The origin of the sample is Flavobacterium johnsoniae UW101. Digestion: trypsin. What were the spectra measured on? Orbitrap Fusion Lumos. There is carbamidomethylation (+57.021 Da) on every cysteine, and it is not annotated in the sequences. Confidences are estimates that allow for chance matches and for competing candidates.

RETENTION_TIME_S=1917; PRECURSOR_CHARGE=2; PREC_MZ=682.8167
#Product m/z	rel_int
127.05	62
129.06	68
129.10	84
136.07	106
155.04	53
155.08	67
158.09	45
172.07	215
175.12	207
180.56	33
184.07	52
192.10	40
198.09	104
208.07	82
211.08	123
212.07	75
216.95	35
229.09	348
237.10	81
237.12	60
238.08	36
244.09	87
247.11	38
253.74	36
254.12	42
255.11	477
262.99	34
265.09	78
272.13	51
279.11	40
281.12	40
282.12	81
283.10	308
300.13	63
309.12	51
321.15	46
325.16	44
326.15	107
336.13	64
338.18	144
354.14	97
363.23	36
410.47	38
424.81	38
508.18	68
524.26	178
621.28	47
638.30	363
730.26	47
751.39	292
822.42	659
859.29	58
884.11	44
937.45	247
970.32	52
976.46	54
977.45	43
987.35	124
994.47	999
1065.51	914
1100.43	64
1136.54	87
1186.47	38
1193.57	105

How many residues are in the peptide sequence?
Length: 13 residues.

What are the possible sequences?
GNGAAGDALNWYR
Match probability: 99%

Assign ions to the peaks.
175.12 y1+ +R, 338.18 y2+ +Y, 524.26 y3+ +W, 638.30 y4+ +N, 751.39 y5+ +L, 822.42 y6+ +A, 937.45 y7+ +D, 994.47 y8+ +G, 1065.51 y9+ +A, 1136.54 y10+ +A, 1193.57 y11+ +G, 172.07 b2+ +GN, 229.09 b3+ +G, 300.13 b4+ +A, 158.09 y1-NH3+, 321.15 y2-NH3+, 621.28 y4-NH3+, 976.46 y8-H2O+, 977.45 y8-NH3+, 155.04 b2-NH3+, 211.08 b3-H2O+, 212.07 b3-NH3+, 282.12 b4-H2O+, 283.10 b4-NH3+, 354.14 b5-NH3+, 272.13 a4+, 129.06 GA internal, 244.09 AGD internal, 136.07 immonium Y